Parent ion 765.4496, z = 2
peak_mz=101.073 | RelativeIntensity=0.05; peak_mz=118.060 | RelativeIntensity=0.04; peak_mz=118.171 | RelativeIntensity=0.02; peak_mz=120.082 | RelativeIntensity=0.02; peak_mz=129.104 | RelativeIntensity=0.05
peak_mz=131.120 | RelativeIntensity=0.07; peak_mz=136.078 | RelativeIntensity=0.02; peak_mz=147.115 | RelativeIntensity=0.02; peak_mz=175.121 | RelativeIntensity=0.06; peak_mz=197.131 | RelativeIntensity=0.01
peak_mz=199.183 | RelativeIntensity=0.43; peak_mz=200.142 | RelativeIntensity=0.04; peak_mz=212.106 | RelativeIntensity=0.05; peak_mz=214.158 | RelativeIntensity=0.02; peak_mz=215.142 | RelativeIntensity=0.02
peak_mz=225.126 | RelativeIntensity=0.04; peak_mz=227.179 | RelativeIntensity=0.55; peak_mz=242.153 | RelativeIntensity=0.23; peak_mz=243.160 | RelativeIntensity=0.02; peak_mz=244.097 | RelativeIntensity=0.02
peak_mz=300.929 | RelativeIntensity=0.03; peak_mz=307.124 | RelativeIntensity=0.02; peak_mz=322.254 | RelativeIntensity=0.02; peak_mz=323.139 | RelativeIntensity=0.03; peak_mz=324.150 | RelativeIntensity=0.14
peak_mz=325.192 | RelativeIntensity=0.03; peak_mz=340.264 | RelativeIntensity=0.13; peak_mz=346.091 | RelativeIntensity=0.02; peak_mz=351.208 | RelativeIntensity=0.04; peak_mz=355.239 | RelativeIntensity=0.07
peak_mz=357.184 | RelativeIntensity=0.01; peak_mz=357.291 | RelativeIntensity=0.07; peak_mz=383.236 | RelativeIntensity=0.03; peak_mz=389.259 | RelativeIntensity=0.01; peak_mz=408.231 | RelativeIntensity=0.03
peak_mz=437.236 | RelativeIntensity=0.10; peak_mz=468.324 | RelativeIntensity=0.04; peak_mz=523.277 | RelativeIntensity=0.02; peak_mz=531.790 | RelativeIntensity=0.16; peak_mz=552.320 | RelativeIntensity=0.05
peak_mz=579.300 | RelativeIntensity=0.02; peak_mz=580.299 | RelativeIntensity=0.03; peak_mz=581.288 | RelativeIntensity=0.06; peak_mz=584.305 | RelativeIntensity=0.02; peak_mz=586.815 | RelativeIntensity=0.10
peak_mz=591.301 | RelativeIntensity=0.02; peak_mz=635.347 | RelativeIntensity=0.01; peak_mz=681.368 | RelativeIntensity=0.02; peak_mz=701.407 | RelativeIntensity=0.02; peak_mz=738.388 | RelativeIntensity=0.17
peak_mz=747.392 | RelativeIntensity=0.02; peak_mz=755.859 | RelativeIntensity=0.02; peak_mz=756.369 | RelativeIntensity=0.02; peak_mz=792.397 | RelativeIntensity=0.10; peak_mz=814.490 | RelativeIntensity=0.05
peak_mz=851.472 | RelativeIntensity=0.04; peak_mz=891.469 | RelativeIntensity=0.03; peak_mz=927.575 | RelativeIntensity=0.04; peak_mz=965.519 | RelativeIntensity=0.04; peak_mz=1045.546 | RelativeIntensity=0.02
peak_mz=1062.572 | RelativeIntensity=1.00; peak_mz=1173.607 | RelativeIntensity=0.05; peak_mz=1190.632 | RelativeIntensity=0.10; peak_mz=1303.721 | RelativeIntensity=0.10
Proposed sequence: LILQPNIGEYTLR
ID confidence: 0.99
Molecular formula: C70H116N18O20
Monoisotopic mass: 1528.8613 Da
Bonds covered: 10 of 12
Order taken from the database: T11-L12
Annotation:
- y1, 175.121
- y3, 389.259
- y4, 552.320
- y5, 681.368
- y6, 738.388
- y7, 851.472
- y8, 965.519
- y9, 1062.572
- y9^2, 531.790
- y10, 1190.632
- y11, 1303.721
- b2, 227.179
- b3, 340.264
- b4, 468.324
- y9-NH3, 1045.546
- y9-NH3^2, 523.277
- y10-NH3, 1173.607
- y10-H2O^2, 586.815
- b3-H2O, 322.254
- a2, 199.183
- internal TL-H2O, 197.131
- internal PN, 212.106
- internal LQ-CO, 214.158
- internal TL, 215.142
- internal LQ, 242.153
- internal PNI, 325.192
- internal ILQ, 355.239
- imm Q, 101.073
- imm Y, 136.078

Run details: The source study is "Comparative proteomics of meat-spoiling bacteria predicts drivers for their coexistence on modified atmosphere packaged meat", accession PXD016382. Recorded for this sample: material: bacterial cells; medium: meat simulation medium; time: exponential growth phase. Digestion: trypsin. Measured on Q Exactive HF-X (HCD).